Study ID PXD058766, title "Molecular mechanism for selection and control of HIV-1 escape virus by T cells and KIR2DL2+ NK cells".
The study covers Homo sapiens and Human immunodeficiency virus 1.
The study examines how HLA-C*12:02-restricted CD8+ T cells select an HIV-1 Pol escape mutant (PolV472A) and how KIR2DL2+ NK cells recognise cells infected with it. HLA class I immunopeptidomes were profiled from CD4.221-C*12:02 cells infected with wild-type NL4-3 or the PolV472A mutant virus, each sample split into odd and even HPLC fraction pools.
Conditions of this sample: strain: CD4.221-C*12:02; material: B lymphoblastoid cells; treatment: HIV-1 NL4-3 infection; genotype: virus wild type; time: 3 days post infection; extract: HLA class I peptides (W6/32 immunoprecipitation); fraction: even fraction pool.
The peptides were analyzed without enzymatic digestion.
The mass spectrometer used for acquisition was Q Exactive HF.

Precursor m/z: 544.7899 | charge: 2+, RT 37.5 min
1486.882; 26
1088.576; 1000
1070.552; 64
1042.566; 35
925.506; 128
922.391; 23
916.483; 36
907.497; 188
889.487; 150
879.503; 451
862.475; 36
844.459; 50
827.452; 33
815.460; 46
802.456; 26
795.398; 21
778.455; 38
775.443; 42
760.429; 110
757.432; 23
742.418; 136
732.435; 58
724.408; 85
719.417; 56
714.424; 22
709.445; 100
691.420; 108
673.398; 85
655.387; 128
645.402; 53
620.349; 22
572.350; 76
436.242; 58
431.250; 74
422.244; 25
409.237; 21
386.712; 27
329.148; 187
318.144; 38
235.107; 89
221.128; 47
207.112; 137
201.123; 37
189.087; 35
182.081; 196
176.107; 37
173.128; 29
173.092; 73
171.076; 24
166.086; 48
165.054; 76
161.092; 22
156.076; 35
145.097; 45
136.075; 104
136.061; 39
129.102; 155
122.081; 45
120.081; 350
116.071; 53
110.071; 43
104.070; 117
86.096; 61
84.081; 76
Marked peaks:
ion	m/z
y1	182.081
y2	329.148
b5	572.350
b6	673.398
b7	760.429
b8	907.497
b6-H2O	655.387
b7-H2O	742.418
b8-H2O	889.487
a6	645.402
a7	732.435
a8	879.503
parent	1088.576
K-NH3 immonium	84.081
F immonium	120.081
Y immonium	136.075
Interpretation: RSKTVTSFY (confident)
PTMs: none
Molecular formula: C49H77N13O15
Theoretical neutral mass: 1087.5662 Da
Error: -0.9 ppm
Explained intensity: 57%
Backbone bonds with an ion: 4 of 8
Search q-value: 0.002
Source protein: Branched-chain alpha-ketoacid dehydrogenase kinase (BCKDK, O14874)
Location: 46-54